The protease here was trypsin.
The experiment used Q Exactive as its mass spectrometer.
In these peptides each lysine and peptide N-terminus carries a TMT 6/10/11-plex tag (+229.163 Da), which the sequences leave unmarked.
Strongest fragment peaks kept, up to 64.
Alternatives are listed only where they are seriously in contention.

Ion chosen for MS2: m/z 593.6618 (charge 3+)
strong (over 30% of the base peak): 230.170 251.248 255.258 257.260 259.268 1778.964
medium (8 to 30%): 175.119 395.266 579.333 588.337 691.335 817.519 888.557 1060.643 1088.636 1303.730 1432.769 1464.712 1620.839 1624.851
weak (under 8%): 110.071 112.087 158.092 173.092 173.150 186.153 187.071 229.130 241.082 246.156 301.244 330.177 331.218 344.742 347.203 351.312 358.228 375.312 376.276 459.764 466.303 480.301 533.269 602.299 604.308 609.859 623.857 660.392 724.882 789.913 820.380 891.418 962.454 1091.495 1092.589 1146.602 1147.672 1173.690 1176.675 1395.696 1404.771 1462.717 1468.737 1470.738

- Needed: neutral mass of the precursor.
  With 1.00728 as the proton mass, (m/z − 1.00728) × 3 = 1777.964 Da.

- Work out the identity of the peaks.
  175.119 is y1 | 246.156 is y2 | 347.203 is y3 | 533.269 is y5 | 604.308 is y6 | 691.335 is y7 | 820.380 is y8 | 891.418 is y9 | 962.454 is y10 | 1091.495 is y11 | 724.882 is y12++ | 331.218 is b1 | 344.742 is b2++ | 817.519 is b3 | 888.557 is b4 | 480.301 is b5++ | 1088.636 is b6 | 588.337 is b7++ | 623.857 is b8++ | 1303.730 is b9 | 1432.769 is b10 | 158.092 is y1-NH3 | 229.130 is y2-NH3 | 330.177 is y3-NH3 | 579.333 is b7-H2O++ | 1060.643 is a6 | 1404.771 is a10 | 1778.964 is prec | 112.087 is imm(R-NH3) | 230.170 is whole tag

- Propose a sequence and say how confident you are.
  TKEAAESAGETAR (0.99)

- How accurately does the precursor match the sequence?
  We calculate m/z 593.6598, so the error is +3.4 ppm.

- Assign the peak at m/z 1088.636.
  For m/z 1088.636, the assignment is b6: the first 6 residues (TKEAAE), charge 1+.

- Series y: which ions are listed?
  y1, y2, y3, y5, y6, y7, y8, y9, y10, y11 and y12.

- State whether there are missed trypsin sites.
  1, namely after K2.